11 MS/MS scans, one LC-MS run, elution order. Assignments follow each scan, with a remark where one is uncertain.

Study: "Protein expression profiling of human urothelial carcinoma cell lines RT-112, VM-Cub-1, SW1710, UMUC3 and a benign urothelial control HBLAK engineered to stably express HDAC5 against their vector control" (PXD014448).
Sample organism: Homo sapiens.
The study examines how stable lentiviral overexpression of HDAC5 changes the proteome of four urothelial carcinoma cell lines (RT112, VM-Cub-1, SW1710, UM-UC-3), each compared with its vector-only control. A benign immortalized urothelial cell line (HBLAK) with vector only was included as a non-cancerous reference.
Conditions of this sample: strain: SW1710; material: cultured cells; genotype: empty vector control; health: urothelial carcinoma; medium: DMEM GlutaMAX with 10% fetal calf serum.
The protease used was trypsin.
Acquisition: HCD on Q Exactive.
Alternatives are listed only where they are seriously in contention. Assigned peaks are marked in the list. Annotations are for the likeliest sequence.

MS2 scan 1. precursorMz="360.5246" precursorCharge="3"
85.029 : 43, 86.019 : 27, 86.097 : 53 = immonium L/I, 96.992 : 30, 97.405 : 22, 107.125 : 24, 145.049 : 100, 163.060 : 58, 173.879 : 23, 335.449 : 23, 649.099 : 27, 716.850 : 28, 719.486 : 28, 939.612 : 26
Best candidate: C[+57.0215]QKEALAEK as its M+3 isotope (outside chance, 35%) / none of these (favoured, 65%)

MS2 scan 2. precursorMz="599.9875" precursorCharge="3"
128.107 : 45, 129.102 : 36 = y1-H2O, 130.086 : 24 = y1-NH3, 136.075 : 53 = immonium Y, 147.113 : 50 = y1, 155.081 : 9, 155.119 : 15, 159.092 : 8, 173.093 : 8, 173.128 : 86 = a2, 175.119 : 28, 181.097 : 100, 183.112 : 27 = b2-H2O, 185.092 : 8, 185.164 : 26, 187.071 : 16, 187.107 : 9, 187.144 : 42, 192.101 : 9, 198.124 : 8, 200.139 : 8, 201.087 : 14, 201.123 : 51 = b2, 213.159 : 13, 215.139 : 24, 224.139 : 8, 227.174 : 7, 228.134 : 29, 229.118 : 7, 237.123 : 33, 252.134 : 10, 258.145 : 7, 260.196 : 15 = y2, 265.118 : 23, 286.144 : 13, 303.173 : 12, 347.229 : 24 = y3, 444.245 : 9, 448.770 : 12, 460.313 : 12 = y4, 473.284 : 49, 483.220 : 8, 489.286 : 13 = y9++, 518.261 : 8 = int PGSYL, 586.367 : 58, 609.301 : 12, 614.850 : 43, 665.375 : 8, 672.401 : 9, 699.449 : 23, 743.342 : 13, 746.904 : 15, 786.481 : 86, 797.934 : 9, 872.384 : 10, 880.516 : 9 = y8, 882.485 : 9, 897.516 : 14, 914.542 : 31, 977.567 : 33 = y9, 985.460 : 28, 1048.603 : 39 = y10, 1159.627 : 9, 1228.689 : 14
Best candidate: VTYTPM[+57.0215]APGSYLISIK (outside chance, 25%) / [+57.0215]-VTYTPMAPGSYLISIK (outside chance, 10%) / none of these (favoured, 65%)

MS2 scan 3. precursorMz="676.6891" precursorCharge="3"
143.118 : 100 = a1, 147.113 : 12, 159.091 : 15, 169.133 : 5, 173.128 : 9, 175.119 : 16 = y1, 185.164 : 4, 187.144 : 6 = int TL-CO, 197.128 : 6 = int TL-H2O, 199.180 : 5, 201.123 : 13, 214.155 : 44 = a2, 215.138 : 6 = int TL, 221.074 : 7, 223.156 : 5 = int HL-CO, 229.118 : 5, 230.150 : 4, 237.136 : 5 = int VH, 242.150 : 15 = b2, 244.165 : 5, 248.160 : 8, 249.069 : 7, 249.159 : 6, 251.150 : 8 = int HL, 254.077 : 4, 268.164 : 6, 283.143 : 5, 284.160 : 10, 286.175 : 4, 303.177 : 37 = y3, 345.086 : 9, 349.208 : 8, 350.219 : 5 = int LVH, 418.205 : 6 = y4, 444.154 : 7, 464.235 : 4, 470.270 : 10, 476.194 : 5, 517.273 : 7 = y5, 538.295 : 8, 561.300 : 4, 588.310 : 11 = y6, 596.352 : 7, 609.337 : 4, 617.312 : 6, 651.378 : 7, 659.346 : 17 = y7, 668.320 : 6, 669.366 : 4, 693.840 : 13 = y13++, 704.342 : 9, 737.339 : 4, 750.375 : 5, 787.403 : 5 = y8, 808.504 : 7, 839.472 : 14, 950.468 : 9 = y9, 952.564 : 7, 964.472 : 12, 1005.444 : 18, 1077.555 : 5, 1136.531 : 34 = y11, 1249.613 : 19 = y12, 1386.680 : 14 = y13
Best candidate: [+57.0215]-LASTLVHLGEYQAAVDGAR (favoured, 70%) / none of these (outside chance, 30%)

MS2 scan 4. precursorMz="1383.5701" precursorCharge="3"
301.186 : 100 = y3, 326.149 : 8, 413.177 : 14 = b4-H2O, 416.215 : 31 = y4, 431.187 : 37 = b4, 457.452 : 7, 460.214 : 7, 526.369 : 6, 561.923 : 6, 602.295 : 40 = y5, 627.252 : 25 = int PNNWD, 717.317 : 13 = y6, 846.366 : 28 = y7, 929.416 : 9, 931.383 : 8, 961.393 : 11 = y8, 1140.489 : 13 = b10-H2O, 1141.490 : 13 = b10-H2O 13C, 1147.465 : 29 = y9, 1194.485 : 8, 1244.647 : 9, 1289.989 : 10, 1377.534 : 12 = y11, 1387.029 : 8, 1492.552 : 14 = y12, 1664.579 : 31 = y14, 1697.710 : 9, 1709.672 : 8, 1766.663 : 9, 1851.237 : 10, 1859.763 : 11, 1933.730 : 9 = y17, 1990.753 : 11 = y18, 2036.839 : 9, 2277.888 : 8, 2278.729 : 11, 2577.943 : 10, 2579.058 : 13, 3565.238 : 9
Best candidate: NTNTPNNWDTAFGHPQAYQGPATGDDDDWDEDWDGPK as its M+1 isotope (uncertain, 50%) / NTNTPN[+0.9840]NWDTAFGHPQAYQGPATGDDDDWDEDWDGPK (outside chance, 15%) / NTNTPNN[+0.9840]WDTAFGHPQAYQGPATGDDDDWDEDWDGPK (outside chance, 15%) / NTNTPNNWDTAFGHPQ[+0.9840]AYQGPATGDDDDWDEDWDGPK (outside chance, 5%) / none of these (outside chance, 15%)

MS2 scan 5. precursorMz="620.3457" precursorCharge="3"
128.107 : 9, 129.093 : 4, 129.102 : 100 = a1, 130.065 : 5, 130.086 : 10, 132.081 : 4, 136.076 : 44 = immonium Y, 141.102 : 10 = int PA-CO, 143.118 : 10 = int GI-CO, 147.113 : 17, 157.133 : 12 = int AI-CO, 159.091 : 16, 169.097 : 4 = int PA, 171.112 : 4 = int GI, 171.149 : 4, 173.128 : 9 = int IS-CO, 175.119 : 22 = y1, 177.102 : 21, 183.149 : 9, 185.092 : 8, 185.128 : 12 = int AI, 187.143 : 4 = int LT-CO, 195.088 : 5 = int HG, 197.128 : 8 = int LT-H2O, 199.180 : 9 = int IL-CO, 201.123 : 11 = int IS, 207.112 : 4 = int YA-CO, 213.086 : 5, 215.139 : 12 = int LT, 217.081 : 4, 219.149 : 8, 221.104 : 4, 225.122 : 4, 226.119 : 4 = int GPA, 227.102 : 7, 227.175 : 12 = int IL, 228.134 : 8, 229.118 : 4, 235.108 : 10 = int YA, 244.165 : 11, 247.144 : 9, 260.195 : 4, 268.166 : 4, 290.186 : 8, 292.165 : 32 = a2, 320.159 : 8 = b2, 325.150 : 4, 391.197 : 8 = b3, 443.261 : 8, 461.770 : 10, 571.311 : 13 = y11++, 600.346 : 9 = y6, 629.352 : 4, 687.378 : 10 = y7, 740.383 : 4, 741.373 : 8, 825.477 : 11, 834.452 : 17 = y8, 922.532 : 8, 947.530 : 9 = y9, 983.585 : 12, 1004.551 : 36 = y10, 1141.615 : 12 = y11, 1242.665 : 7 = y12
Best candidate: [+57.0215]-VYAILTHGIFSGPAISR (favoured, 70%) / none of these (outside chance, 30%)

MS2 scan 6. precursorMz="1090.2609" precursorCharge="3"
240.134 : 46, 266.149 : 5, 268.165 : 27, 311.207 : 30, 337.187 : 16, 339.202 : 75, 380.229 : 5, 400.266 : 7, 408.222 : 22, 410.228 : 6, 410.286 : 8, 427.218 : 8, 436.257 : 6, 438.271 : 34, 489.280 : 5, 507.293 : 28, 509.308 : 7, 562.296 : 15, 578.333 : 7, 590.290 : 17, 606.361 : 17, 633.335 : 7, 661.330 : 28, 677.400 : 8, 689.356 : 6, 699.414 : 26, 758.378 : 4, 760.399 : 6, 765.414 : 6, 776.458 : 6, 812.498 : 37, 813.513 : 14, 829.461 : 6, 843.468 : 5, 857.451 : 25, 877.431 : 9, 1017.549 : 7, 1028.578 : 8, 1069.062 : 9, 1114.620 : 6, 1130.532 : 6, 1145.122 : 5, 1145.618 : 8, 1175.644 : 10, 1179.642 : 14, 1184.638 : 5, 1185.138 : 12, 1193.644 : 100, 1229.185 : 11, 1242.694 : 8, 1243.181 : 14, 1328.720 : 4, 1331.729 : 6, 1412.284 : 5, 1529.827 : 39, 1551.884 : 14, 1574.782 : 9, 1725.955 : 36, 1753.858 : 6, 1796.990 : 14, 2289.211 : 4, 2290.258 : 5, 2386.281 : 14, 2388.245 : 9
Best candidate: no confident match

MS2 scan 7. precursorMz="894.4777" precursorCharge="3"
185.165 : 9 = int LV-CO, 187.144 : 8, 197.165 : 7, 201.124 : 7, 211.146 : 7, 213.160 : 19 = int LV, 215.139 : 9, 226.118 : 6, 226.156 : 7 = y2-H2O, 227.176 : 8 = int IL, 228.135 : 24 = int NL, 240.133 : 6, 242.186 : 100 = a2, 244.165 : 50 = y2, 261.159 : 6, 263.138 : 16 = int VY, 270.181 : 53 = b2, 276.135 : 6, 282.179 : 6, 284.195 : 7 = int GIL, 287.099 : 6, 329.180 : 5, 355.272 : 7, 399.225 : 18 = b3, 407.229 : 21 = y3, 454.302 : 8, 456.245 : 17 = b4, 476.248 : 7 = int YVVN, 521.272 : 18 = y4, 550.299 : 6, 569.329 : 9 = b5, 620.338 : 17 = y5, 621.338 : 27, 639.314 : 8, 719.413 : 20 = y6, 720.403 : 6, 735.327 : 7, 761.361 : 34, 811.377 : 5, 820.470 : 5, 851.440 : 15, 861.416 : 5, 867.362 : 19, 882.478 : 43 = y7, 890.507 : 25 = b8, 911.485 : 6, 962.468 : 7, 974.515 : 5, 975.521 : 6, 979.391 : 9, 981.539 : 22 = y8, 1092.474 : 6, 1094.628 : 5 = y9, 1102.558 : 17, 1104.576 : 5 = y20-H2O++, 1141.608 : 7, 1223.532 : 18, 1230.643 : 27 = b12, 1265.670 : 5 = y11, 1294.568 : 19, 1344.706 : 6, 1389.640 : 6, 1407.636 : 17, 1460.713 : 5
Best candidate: [+57.0215]-LVEGILHAPDAGWGNLVYVVNYPK (favoured, 75%) / none of these (outside chance, 25%)

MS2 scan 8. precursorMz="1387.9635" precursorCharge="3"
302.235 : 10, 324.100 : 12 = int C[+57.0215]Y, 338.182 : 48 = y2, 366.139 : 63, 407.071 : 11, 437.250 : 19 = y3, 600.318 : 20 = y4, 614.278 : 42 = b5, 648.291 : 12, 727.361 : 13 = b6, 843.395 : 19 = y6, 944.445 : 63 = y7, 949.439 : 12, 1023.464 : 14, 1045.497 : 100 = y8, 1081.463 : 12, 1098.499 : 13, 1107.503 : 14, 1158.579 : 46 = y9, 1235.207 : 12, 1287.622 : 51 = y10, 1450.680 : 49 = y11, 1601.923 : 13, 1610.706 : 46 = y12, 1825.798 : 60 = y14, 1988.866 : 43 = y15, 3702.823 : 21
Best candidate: NLEQEISFDFGPNGEFAYLYSQC[+57.0215]YELTTNEYVYR as its M+2 isotope (favoured, 70%) / NLEQEISFDFGPN[+0.9840]GEFAYLYSQC[+57.0215]YELTTNEYVYR as its M+1 isotope (outside chance, 20%)

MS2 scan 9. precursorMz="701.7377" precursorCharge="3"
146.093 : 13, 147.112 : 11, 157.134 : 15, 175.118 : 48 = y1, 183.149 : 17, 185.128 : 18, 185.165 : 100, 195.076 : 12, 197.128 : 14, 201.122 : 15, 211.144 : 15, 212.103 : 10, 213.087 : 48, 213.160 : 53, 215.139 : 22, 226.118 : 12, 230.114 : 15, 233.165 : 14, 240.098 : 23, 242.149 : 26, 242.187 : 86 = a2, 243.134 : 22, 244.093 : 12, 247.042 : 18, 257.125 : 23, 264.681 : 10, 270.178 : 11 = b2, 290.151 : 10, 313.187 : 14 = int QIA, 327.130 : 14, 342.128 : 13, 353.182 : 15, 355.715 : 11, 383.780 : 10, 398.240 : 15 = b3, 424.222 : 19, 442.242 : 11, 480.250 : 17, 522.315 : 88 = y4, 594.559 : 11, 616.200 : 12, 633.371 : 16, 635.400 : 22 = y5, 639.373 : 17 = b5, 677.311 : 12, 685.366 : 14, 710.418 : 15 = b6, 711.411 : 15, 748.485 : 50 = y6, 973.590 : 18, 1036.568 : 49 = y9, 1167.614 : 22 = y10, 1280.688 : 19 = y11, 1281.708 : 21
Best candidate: [+57.0215]-IVQQIAILMGC[+57.0215]AILPHLR (favoured, 65%) / none of these (outside chance, 35%)

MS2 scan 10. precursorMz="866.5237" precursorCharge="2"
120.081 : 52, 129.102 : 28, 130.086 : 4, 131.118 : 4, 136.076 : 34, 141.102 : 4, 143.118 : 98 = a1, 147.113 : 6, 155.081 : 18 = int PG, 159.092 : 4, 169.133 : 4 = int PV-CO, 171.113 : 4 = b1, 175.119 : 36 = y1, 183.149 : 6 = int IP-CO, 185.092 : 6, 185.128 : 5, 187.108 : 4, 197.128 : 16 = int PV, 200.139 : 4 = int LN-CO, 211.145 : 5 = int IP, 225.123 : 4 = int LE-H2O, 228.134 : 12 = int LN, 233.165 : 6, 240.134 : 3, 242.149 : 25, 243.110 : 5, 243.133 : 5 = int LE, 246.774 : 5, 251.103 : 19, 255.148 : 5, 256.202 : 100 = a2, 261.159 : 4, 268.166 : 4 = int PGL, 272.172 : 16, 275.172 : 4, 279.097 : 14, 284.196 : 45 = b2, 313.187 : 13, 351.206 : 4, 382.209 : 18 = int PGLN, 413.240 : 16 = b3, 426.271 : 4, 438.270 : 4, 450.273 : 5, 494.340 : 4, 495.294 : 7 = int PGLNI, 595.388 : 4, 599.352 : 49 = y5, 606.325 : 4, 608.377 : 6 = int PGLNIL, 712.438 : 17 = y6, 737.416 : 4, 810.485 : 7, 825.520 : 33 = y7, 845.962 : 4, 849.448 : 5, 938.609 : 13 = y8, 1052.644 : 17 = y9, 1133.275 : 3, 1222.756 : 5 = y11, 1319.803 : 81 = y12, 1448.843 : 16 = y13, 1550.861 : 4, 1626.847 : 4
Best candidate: [+57.0215]-ILEPGLNILIPVLDR (probable, 90%)

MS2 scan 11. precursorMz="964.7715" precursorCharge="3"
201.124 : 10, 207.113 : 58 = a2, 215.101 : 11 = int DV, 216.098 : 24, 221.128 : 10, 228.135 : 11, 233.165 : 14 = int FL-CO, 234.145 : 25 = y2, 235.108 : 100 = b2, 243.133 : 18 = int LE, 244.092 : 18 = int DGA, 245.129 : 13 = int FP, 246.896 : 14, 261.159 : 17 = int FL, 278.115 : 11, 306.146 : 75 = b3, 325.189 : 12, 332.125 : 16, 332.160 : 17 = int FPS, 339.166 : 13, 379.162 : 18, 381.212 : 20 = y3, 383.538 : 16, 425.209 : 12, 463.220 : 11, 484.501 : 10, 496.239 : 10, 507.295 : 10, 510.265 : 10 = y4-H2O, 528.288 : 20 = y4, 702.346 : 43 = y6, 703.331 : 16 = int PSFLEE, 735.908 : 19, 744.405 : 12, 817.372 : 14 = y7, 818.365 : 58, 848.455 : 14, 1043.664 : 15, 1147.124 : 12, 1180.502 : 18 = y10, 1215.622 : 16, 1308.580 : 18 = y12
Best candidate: SFAFPSFLEEDVVDGADTFDSSFFSK as its M+1 isotope (probable, 90%)